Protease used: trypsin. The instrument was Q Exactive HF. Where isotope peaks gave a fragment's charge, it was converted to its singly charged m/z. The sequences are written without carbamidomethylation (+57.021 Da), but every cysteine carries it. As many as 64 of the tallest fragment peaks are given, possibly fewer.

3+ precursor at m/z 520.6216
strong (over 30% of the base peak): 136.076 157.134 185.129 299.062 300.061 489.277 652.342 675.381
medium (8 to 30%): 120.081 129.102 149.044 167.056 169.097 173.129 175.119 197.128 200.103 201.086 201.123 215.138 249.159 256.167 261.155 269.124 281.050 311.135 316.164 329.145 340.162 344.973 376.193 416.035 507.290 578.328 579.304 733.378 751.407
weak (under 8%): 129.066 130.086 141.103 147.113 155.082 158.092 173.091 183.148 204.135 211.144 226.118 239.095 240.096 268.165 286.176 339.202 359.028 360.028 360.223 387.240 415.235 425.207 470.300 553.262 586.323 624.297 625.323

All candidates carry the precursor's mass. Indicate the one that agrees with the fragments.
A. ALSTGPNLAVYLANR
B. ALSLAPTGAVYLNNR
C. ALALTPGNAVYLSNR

Result: C, ALALTPGNAVYLSNR. Match counts for b and y ions: 2 for A, 2 for B and 8 for C.

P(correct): 0.99
Peak labels:
- 136.076: Y immonium
- 157.134: a2
- 158.092: y1-NH3
- 175.119: y1
- 185.129: b2
- 256.167: b3
- 268.165: int ALT-H2O
- 269.124: int PGN
- 286.176: int ALT
- 340.162: int PGNA
- 376.193: y3
- 470.300: b5
- 489.277: y4
- 652.342: y5
- 751.407: y6